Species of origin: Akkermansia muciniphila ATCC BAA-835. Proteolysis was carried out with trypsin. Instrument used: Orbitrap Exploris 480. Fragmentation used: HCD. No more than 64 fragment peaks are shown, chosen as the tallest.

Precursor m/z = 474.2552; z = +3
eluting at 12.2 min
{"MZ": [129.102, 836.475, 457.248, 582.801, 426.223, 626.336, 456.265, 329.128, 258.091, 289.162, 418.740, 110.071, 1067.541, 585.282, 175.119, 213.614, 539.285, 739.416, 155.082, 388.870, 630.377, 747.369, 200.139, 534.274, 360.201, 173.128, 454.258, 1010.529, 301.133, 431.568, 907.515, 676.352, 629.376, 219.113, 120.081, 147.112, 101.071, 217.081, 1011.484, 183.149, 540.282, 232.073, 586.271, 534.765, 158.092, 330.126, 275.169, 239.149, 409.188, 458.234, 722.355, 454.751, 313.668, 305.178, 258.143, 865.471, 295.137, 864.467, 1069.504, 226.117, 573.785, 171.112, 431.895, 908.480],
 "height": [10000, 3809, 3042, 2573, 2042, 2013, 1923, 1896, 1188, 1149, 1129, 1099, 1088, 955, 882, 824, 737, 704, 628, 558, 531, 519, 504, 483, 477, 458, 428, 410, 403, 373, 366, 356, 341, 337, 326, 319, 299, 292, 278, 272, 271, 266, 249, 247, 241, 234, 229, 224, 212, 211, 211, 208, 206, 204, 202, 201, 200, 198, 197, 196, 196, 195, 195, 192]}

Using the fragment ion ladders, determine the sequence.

The precursor ion (m/z 474.2552, charge 3+) has a neutral mass of 1419.744 Da.

Beginning at water plus a proton (19.018), read the y ions from the C-terminus:
y1 175.119: +156.101 = R
y 289.162: +114.043 = possibly N, or G + G
y 426.223: +137.061 = H
y 626.336: +200.113 = a gap that could be L/I + S, or T + V
y 739.416: +113.080 = L/I
y 836.475: +97.059 = P
y 907.515: +71.040 = A
y 1010.529: +103.014 = C
y 1067.541: +57.012 = G
Gap between the last y ion and the whole peptide (MH+): 353.21 = residues left unassigned

Reading, N- to C-terminus: [gap 353.21]GCAPL[gap 200.113]H[gap 114.043]R (unresolved stretches are given as masses). Mass does not tell L from I, so L stands for either.

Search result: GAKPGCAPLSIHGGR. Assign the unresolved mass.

The gap of 353.21 is GAKP, calculated 353.206.
The gap of 200.113 is SI, calculated 200.116.
The gap of 114.043 is GG, calculated 114.043.
Total: 1419.741 Da calculated, 1419.744 Da from the precursor.

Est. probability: 99%
Fragment assignments: 836.48 -> y8, 582.80 -> y12++, 426.22 -> y4, 626.34 -> y6, 329.13 -> internal-PGCA, 258.09 -> internal-PGC, 289.16 -> y3, 418.74 -> y8++, 110.07 -> imm(H), 1067.54 -> y11, 585.28 -> b7, 175.12 -> y1, 213.61 -> y4++, 739.42 -> y7, 155.08 -> internal-PG, 388.87 -> y12+++, 200.14 -> internal-AK, 534.27 -> y11++, 454.26 -> y9++, 1010.53 -> y10, 431.57 -> y13+++, 907.52 -> y9, 120.08 -> b3-H2O++, 101.07 -> a2, 232.07 -> internal-GCA, 158.09 -> y1-NH3, 239.15 -> b3-H2O, 313.67 -> y6++